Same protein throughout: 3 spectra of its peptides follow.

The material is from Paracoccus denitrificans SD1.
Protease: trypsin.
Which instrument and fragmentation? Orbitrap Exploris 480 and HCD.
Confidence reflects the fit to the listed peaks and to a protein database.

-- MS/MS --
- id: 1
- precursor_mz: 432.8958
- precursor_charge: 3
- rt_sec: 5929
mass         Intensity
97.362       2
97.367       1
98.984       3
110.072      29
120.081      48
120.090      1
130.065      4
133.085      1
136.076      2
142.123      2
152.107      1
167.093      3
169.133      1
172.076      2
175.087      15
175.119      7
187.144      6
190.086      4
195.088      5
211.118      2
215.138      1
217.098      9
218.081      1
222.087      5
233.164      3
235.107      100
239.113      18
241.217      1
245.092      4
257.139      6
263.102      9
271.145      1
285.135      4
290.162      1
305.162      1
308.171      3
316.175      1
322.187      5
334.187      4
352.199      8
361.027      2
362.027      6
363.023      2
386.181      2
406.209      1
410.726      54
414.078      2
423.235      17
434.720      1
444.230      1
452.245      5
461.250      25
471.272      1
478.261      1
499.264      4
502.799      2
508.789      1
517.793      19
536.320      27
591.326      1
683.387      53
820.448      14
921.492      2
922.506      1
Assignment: DFLTHFLTFR
Posterior probability: 99%
Matched peaks:
110.072,imm H
120.081,imm F
175.119,y1
187.144,int. LT-CO
211.118,int. TH-CO
215.138,int. LT
235.107,a2
239.113,int. TH
245.092,b2-H2O
257.139,int. HF-CO
263.102,b2
285.135,int. HF
305.162,y2-NH3
322.187,y2
334.187,int. LTH-H2O
352.199,int. LTH
386.181,int. THF
406.209,y3-NH3
410.726,y6^2
423.235,y3
452.245,y7-H2O^2
461.250,y7^2
499.264,int. FLTH
508.789,y8-H2O^2
517.793,y8^2
536.320,y4
591.326,y9^2
683.387,y5
820.448,y6
921.492,y7

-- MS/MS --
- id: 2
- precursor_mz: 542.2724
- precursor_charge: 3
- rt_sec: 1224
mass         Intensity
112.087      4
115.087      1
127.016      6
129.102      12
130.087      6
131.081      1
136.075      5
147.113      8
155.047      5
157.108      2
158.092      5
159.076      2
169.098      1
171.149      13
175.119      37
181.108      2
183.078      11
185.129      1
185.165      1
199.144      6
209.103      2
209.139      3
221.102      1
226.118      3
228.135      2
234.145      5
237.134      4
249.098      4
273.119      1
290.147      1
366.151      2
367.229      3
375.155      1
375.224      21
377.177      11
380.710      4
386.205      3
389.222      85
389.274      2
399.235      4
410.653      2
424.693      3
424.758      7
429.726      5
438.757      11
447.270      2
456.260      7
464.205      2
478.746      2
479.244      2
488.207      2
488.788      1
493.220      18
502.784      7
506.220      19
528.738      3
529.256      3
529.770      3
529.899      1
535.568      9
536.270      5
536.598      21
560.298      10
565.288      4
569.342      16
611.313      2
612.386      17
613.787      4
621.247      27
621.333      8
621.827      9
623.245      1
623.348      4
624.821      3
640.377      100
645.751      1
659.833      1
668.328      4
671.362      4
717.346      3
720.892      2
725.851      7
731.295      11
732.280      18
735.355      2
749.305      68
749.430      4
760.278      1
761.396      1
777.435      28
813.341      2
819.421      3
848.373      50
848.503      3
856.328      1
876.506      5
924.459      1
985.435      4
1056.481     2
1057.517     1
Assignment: RIEGIAHVQDESDR
Posterior probability: 99%
Matched peaks:
112.087,imm R-NH3
157.108,y1-H2O
158.092,y1-NH3
175.119,y1
181.108,int. AH-CO
185.129,int. IA
209.103,int. AH
209.139,int. HV-CO
228.135,int. VQ
237.134,int. HV
273.119,y2-NH3
290.147,y2
366.151,y6-H2O^2
375.155,y6^2
377.177,y3
380.710,b7-NH3^2
389.222,b7^2
399.235,b3
424.693,y7^2
438.757,b8^2
456.260,b4
488.207,y4-H2O
493.220,y8^2
502.784,b9^2
506.220,y4
528.738,y9^2
536.270,parent-H2O^3
536.598,parent-NH3^3
560.298,b10^2
569.342,b5
612.386,a6
613.787,y11^2
621.247,y5
623.348,b6-NH3
624.821,b11^2
640.377,b6
725.851,b13^2
731.295,y6-H2O
732.280,y6-NH3
749.305,y6
777.435,b7
848.373,y7
876.506,b8
985.435,y8

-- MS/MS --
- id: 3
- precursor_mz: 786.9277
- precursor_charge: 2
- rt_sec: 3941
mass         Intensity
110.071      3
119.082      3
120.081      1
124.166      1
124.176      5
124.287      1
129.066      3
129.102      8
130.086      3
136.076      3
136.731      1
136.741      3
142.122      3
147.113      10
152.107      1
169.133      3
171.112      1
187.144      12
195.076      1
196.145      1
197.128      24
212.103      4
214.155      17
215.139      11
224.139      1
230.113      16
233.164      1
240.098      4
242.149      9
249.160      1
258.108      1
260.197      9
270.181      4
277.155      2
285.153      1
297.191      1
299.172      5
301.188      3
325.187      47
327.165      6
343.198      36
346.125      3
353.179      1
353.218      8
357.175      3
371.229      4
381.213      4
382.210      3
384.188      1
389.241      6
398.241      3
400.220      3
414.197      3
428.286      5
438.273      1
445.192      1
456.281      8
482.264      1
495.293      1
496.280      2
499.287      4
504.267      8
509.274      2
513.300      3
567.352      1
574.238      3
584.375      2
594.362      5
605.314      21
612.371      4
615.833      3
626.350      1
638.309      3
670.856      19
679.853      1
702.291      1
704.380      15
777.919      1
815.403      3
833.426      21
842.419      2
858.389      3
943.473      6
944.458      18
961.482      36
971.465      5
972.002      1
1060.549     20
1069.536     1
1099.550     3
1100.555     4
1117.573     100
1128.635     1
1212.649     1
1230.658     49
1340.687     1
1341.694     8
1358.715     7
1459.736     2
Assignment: LTQLGVQEVTDELK
Posterior probability: 99%
Matched peaks:
129.102,y1-H2O
130.086,y1-NH3
147.113,y1
171.112,int. LG
187.144,a2
197.128,b2-H2O
212.103,int. TQ-H2O
214.155,int. QL-CO
215.139,b2
230.113,int. TQ
240.098,int. QE-H2O
242.149,int. QL
258.108,int. QE
260.197,y2
270.181,int. LGV
285.153,int. GVQ
299.172,int. QLG
325.187,b3-H2O
343.198,b3
346.125,int. TDE
357.175,int. VQE
371.229,y3-H2O
389.241,y3
398.241,int. QLGV
400.220,int. TQLG
414.197,int. GVQE
428.286,a4
438.273,b4-H2O
445.192,int. EVTD
456.281,b4
495.293,b5-H2O
496.280,b5-NH3
504.267,y4
513.300,b5
584.375,a6
594.362,b6-H2O
605.314,y5
612.371,b6
615.833,y11^2
670.856,y12-H2O^2
704.380,y6
777.919,parent-H2O^2
833.426,y7
943.473,y8-H2O
944.458,y8-NH3
961.482,y8
1060.549,y9
1100.555,y10-NH3
1117.573,y10
1212.649,y11-H2O
1230.658,y11
1341.694,y12-NH3
1358.715,y12

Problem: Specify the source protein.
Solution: DNA gyrase subunit A (gyrA, A1B8T7).

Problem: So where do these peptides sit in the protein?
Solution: RIEGIAHVQDESDR (302-315), DFLTHFLTFR (366-375), LTQLGVQEVTDELK (475-488).

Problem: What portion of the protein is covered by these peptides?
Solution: They account for 38 of the protein's 913 residues (4%).